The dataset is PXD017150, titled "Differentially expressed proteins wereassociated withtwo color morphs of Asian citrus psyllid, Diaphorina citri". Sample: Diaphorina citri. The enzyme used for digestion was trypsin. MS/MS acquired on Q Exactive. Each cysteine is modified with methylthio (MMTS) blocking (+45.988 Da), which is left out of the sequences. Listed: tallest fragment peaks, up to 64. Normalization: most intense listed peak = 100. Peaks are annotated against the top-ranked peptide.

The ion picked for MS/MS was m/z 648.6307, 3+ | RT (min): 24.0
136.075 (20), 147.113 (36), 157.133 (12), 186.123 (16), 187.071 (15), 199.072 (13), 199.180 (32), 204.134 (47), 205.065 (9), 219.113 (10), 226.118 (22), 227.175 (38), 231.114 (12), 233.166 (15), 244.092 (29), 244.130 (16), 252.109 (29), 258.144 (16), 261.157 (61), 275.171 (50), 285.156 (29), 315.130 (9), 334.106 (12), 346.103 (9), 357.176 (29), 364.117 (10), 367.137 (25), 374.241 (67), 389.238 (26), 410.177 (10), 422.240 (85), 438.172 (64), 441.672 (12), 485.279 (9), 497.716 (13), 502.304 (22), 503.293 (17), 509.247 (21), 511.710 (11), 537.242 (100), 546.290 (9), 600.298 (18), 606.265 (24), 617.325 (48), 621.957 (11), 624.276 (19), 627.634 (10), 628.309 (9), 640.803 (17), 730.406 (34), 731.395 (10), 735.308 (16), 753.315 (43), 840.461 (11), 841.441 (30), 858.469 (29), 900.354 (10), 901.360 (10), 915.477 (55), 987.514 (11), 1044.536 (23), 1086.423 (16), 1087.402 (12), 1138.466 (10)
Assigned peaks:
147.11 → y1
187.07 → internal-DA
205.07 → internal-M(+15.99)G
244.09 → internal-DQ
244.13 → y2-NH3
252.11 → b2
258.14 → internal-AVS
261.16 → y2
315.13 → internal-GEQ
334.11 → internal-EM(+15.99)G
357.18 → internal-QID
364.12 → internal-SEM(+15.99)
367.14 → b3
374.24 → y3
410.18 → a4
438.17 → b4
441.67 → b8-H2O(2+)
485.28 → y4-NH3
502.30 → y4
509.25 → a5
537.24 → b5
600.30 → y5-NH3
606.27 → b6-H2O
617.33 → y5
624.28 → b6
730.41 → y6
735.31 → b7-H2O
753.32 → b7
840.46 → y7-H2O
841.44 → y7-NH3
858.47 → y7
900.35 → b8
901.36 → b8 isotope
987.51 → y8
1044.54 → y9
1086.42 → b10
Possible sequences:
* HNDAVSEM(+15.99)GEQIDQLNK	99%
Modifications: oxidation on M8
Matched intensity: 60%
Bonds covered: 15 of 16
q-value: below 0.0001
Neutral mass: 1942.870 Da